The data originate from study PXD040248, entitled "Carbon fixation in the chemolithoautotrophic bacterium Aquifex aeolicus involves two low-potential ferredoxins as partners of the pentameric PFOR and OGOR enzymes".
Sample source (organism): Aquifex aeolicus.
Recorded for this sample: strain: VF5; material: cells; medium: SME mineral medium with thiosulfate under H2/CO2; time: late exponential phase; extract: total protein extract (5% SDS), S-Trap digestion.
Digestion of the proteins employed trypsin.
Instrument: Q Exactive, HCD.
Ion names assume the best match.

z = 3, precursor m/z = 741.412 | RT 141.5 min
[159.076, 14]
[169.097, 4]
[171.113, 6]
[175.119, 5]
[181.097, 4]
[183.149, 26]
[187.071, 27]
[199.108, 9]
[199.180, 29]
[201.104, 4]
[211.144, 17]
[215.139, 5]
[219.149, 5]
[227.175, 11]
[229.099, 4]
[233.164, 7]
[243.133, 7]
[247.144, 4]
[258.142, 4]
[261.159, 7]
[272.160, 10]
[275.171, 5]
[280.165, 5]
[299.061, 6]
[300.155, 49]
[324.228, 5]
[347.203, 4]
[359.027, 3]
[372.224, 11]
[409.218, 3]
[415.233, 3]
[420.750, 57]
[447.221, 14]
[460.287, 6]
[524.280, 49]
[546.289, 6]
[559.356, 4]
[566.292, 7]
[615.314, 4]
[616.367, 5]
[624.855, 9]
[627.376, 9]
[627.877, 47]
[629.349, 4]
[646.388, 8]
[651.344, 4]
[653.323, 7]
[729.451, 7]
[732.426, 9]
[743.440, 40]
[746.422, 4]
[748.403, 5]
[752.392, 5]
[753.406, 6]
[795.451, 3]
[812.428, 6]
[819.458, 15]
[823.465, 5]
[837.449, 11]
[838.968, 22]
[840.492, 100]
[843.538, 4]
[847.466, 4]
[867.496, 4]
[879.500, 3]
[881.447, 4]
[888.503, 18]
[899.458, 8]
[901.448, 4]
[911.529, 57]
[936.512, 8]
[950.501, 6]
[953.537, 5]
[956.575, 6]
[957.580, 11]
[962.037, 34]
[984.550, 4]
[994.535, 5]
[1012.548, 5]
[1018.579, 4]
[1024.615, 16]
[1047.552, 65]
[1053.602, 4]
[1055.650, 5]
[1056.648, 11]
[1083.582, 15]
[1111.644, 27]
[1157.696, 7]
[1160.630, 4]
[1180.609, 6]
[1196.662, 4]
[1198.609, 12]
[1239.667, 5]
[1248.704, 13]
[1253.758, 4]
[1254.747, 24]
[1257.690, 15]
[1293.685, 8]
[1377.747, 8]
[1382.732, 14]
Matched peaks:
  159.076 a2
  169.097 internal AP
  175.119 y1
  187.071 b2
  215.139 internal IE-CO
  219.149 internal FV-CO
  233.164 internal IF-CO
  243.133 internal IE
  247.144 internal FV
  261.159 internal IF
  272.160 a3
  300.155 b3
  347.203 y3
  372.224 y7 2+
  409.218 internal HSIA
  420.750 y8 2+
  447.221 b4
  460.287 y4
  546.289 b5
  559.356 y5
  615.314 b6-H2O
  624.855 y12 2+
  646.388 y6
  743.440 y7
  795.451 y15 2+
  823.465 y8-NH3
  838.968 y16 2+
  840.492 y8
  879.500 y17-H2O 2+
  888.503 y17 2+
  911.529 y9
  962.037 y18 2+
  1018.579 y19 2+
  1024.615 y10
  1111.644 y11
  1198.609 b11
  1248.704 y12
  1293.685 b12-H2O
  1377.747 y13
  1382.732 b13
Candidate: DAIFVSVIEHSIAPPSVIATR (0.99)
Elemental formula: C101H164N26O30; Calculated monoisotopic mass: 2221.2107 Da; Explained intensity: 53%; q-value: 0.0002; Observed mass: 2221.214 Da; Cleavage: one end was not made by the enzyme; Order not fixed by the main ion series: D1-A2, V7-I8, A19-T20